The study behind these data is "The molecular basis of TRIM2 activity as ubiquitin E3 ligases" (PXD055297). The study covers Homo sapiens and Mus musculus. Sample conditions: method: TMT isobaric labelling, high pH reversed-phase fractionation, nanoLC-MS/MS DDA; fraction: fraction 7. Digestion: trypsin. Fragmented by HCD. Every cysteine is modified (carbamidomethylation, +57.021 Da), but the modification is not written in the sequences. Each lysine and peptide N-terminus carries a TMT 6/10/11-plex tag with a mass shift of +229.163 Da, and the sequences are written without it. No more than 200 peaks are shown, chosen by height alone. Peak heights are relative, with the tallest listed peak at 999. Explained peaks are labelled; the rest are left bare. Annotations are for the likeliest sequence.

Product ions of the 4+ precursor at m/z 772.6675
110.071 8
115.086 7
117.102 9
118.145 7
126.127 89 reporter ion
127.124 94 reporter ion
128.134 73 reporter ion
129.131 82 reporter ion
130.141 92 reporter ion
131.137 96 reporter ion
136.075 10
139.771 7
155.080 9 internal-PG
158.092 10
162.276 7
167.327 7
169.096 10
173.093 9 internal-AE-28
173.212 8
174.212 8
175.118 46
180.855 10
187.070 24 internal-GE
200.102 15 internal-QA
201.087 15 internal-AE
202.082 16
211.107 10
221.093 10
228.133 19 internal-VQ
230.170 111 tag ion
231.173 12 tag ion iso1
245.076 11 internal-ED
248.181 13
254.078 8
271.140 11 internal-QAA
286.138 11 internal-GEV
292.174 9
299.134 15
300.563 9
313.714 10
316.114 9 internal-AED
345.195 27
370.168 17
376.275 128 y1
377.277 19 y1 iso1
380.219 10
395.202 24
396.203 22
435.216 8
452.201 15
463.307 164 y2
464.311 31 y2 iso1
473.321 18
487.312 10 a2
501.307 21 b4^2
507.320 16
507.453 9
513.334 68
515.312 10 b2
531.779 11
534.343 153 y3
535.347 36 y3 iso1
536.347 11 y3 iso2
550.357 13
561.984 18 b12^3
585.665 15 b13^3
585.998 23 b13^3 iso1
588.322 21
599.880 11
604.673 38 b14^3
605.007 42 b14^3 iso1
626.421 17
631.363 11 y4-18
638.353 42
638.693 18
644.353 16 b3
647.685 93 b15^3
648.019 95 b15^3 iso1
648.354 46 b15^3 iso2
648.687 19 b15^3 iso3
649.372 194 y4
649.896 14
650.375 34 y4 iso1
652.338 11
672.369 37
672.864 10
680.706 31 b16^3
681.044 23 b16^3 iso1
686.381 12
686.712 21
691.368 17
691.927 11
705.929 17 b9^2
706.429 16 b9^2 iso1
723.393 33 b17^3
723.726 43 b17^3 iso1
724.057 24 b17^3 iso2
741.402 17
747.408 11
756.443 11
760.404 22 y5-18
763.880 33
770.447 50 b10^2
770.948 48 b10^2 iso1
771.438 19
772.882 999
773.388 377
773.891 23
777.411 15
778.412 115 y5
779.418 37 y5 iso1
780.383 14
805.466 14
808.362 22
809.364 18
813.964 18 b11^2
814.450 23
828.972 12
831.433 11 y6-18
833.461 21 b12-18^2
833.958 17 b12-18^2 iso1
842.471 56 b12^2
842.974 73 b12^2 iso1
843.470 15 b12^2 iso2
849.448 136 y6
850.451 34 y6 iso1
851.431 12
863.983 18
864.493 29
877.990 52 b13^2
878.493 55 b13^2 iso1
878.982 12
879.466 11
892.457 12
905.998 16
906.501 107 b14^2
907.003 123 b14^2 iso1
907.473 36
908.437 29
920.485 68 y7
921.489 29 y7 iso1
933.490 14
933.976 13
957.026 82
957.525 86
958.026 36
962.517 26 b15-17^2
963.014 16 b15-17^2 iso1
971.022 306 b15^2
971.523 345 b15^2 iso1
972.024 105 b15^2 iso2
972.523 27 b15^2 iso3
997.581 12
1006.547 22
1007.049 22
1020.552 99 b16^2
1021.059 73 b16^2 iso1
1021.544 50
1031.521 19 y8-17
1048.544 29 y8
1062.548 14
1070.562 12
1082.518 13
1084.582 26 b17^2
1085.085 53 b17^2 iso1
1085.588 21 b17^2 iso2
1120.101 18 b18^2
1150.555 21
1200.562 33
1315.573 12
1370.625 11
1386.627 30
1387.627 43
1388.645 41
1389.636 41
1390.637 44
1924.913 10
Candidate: REEKPGAALESGAGEVQAAEDASK, 0.99
PTMs: only the fixed ones | Monoisotopic mass: 3086.6453 Da | Precursor mass error: -1.4 ppm | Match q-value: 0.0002 | From protein: APC membrane recruitment protein 2 (Amer2, Q8CCJ4) | Location: 299-322 | Taxon: Mus musculus | Observed mass: 3086.641 Da | Order not fixed by the main ion series: R1-E2, P5-L9